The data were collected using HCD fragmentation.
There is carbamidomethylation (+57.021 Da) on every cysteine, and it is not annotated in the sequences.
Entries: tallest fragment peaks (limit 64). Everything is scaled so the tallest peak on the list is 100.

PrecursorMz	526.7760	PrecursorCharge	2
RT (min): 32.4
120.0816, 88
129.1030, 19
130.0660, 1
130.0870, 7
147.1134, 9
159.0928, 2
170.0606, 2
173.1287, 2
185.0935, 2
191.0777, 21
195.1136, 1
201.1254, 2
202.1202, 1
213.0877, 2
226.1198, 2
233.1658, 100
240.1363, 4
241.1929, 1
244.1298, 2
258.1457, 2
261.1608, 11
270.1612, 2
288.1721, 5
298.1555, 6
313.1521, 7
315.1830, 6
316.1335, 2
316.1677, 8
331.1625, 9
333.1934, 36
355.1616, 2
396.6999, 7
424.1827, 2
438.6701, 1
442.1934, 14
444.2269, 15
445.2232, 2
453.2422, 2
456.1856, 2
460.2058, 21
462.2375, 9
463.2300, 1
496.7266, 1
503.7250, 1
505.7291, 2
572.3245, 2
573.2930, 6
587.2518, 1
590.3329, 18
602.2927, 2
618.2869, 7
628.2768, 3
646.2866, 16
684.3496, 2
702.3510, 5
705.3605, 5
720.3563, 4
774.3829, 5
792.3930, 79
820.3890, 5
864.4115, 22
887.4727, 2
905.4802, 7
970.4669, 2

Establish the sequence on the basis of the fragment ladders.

With a charge of 2+, the precursor at m/z 526.7760 amounts to 1051.537 Da as a neutral molecule.

y series, reading in from the C-terminus, initial value water plus a proton (19.018):
y1 147.1134: +128.0956 = K
y2 333.1934: +186.0800 = W
y3 462.2375: +129.0441 = E
y4 590.3329: +128.0954 = K
y5 705.3605: +115.0276 = D
y6 792.3930: +87.0325 = S
y7 905.4802: +113.0872 = L/I
Between the last y ion and the whole peptide (MH+): 147.06 = F

Series: b; read from: N-terminus; start: a proton (1.007):
b2 261.1608: +260.1535 = a gap that fits F + L/I (order open)
b ion 720.3563: +459.1955 = a gap (residues unknown)
End of the b ladder to MH+ - H2O: 314.18 = a gap that fits K + W (order open)

FISDKEWK matches; calculated mass 1051.534 Da. Caveat: nothing in these steps tells L from I.

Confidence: 99%
Fragment annotation: a2 = 233.1658, imm. F = 120.0816, y6 = 792.3930, y2 = 333.1934, internal SDKE = 460.2058, y1-H2O = 129.1030, y4 = 590.3329, y3-H2O = 444.2269, b2 = 261.1608, y1 = 147.1134, y3 = 462.2375, internal SDK = 331.1625, y2-NH3 = 316.1677, y1-NH3 = 130.0870, y7 = 905.4802, y6^2 = 396.6999, internal SDK-H2O = 313.1521, y2-H2O = 315.1830, b6-H2O = 702.3510, y6-H2O = 774.3829, y5 = 705.3605, internal KE-H2O = 240.1363, b6 = 720.3563, internal EW = 316.1335, imm. W = 159.0928, y4-H2O = 572.3245, internal DK = 244.1298, y7^2 = 453.2422, internal IS-CO = 173.1287, internal IS = 201.1254, internal KE = 258.1457, y7-H2O = 887.4727